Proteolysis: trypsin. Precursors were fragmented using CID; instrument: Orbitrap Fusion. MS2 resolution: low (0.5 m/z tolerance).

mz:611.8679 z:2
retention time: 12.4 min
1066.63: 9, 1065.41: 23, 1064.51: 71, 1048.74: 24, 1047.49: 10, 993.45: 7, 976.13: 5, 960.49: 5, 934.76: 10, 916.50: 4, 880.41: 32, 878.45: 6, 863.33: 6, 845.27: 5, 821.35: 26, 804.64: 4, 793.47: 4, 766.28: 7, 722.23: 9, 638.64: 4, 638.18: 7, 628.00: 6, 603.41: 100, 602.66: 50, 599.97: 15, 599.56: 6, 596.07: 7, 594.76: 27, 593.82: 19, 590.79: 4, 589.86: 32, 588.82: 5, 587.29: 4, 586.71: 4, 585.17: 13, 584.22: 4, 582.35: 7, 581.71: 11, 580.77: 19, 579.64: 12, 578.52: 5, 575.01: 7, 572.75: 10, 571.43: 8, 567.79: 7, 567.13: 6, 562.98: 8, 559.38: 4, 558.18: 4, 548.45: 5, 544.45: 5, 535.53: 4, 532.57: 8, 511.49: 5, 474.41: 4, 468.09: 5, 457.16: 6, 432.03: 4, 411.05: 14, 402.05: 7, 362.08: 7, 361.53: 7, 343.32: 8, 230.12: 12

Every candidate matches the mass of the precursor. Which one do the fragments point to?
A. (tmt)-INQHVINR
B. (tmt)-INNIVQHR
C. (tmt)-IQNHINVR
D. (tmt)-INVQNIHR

Answer: A ((tmt)-INQHVINR).

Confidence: confident
Explained peaks: 343.32 b1, 402.05 y3, 457.16 b2, 585.17 b3, 602.66 precursor-H2O 2+, 638.18 y5, 722.23 b4, 766.28 y6, 793.47 a5, 821.35 b5, 863.33 y7-NH3, 880.41 y7, 916.50 b6-H2O, 934.76 b6, 1048.74 b7